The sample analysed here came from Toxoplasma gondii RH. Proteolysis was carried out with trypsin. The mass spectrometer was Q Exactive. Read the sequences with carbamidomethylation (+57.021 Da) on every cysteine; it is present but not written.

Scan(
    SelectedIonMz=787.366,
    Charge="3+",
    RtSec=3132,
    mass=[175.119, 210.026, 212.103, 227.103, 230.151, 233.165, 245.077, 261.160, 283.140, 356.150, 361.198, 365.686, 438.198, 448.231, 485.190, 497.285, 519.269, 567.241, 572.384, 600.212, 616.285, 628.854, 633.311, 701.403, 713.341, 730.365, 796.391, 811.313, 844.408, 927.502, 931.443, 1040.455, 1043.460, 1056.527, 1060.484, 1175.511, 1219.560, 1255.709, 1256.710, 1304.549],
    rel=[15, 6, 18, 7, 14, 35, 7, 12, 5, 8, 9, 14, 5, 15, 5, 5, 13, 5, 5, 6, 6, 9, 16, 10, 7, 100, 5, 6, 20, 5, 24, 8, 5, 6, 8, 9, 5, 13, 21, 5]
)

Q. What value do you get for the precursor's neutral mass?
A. That works out to 2359.076 Da: (m/z − 1.00728) × 3.

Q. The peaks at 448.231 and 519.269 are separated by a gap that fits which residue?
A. The peaks are 71.038 apart, matching alanine (A) with residue mass 71.037.

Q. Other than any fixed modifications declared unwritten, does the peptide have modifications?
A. No, nothing to report.

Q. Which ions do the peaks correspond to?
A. 730.365 y6 | 233.165 a2 | 931.443 y8 | 844.408 y7 | 212.103 int. PN | 633.311 y5 | 448.231 y3 | 175.119 y1 | 365.686 y6(2+) | 230.151 int. TK | 519.269 y4 | 261.160 b2 | 701.403 b6 | 361.198 y2 | 1175.511 y10 | 1060.484 y9 | 245.077 int. ED | 227.103 int. PE | 713.341 y6-NH3 | 616.285 y5-NH3 | 927.502 b8 | 485.190 int. PEEE | 1043.460 y9-NH3 | 567.241 int. PNPEE | 438.198 int. PNPE | 1304.549 y11 | 283.140 int. PNA

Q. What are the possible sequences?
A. LFTKPNPEEEDESNPNASWR, probability 0.99

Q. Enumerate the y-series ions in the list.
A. y1, y2, y3, y4, y5, y6, y7, y8, y9, y10 and y11.

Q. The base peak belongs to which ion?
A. Identity of m/z 730.365: y6 - the last 6 residues (PNASWR), charge 1+.

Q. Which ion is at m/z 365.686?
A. The signal at m/z 365.686 is annotated y6(2+): the last 6 residues (PNASWR), charge 2+.

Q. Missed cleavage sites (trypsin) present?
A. Zero.